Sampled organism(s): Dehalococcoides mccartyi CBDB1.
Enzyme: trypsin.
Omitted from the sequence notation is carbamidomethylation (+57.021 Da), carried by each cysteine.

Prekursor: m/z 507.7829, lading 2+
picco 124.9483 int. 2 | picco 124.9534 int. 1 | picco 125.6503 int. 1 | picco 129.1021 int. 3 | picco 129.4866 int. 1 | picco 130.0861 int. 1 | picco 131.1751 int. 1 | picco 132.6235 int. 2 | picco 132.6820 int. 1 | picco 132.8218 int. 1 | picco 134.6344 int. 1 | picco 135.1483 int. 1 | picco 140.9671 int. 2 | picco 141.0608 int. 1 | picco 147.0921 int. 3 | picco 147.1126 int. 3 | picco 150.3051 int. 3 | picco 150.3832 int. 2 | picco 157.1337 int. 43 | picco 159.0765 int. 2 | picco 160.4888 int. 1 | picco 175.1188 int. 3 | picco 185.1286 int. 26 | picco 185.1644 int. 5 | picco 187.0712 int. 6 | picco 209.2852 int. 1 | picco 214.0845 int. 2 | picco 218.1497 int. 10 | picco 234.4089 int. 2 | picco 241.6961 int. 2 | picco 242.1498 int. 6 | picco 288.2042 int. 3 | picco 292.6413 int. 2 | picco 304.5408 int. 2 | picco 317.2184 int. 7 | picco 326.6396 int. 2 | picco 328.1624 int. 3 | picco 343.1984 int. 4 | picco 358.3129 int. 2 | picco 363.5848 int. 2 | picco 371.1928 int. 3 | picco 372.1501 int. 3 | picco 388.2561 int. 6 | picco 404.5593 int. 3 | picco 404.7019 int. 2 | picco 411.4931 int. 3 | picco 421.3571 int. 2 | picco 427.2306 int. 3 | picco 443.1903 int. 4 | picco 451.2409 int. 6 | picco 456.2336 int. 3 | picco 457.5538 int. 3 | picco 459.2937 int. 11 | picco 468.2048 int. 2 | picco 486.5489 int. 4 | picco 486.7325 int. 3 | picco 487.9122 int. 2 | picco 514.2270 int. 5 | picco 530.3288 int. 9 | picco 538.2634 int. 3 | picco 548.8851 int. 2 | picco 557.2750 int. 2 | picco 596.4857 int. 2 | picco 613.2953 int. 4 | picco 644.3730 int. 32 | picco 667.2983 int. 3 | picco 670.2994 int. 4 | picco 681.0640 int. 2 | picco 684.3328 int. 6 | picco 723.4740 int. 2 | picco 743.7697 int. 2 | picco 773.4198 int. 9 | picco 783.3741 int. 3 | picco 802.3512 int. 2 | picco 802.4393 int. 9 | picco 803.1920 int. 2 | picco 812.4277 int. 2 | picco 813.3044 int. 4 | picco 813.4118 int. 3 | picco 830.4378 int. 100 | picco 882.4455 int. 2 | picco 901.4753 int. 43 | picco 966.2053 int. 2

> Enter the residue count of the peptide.
The peptide is 11 residues long.

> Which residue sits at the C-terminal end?
Lysine, i.e. K.

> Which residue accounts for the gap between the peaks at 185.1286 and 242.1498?
Peak-to-peak difference 57.0212; matches glycine (G), residue mass 57.0215.

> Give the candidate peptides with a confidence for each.
#1 LAGENAAAVAK (99%)

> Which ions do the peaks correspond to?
{"830.4378": "y_9", "157.1337": "a_2", "901.4753": "y_10", "644.3730": "y_7", "185.1286": "b_2", "459.2937": "y_5", "218.1497": "y_2", "530.3288": "y_6", "773.4198": "y_8", "317.2184": "y_3", "242.1498": "b_3", "187.0712": "internal GE", "388.2561": "y_4", "451.2409": "y_10++", "343.1984": "a_4", "372.1501": "internal AGEN", "129.1021": "y_1-H2O", "371.1928": "b_4", "813.4118": "y_9-NH3", "328.1624": "internal NAAA", "147.1126": "y_1", "538.2634": "b_6-H2O", "159.0765": "internal GE-CO", "812.4277": "y_9-H2O", "468.2048": "b_5-NH3", "130.0861": "y_1-NH3"}

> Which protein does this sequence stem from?
Methyl-accepting transducer domain-containing protein (cbdbA728, A0A916P4J0), residues 75 to 85.